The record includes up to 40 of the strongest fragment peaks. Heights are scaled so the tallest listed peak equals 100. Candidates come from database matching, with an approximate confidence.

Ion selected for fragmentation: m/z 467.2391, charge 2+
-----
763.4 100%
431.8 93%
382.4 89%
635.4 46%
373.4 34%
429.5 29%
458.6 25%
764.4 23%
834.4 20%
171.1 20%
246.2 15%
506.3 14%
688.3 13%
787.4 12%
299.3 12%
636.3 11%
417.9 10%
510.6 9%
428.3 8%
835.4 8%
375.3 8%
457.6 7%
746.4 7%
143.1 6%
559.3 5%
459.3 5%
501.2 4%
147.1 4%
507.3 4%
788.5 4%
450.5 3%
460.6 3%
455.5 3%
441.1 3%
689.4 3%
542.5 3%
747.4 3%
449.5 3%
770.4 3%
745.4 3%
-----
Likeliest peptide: VAQEMEVK (very strong)
Chemical formula: C39H68N10O14S
Precursor error: -0.1 ppm
Matched intensity: 75%
Backbone bonds with an ion: 7 of 7
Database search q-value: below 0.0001
Neutral mass: 932.464 Da
Order taken from the database: none
Explained peaks: 763.4 = y6, 382.4 = y6^2+, 635.4 = y5, 373.4 = y6-H2O^2+, 458.6 = precursor-H2O^2+, 764.4 = y6 M+1, 834.4 = y7, 171.1 = b2, 246.2 = y2, 506.3 = y4, 688.3 = b6, 787.4 = b7, 299.3 = b3, 636.3 = y5 M+1, 417.9 = y7^2+, 428.3 = b4, 835.4 = y7 M+1, 375.3 = y3, 746.4 = y6-NH3, 143.1 = a2, 559.3 = b5, 147.1 = y1, 507.3 = y4 M+1, 788.5 = b7 M+1, 689.4 = b6 M+1, 747.4 = y6-NH3 M+1, 770.4 = b7-NH3, 745.4 = y6-H2O

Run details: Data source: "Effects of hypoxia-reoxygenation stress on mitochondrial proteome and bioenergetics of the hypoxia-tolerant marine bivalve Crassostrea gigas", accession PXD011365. Sample from Magallana gigas. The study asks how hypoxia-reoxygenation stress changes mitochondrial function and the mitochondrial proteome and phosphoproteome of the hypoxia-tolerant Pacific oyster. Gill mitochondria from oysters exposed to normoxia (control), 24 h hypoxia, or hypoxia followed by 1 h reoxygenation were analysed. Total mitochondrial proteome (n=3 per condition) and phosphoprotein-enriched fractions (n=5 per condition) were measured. Sample details: material: gill mitochondria; extract: phosphoprotein-enriched mitochondrial proteins. Protease: trypsin. Expect fragment mass errors of up to 0.5 m/z.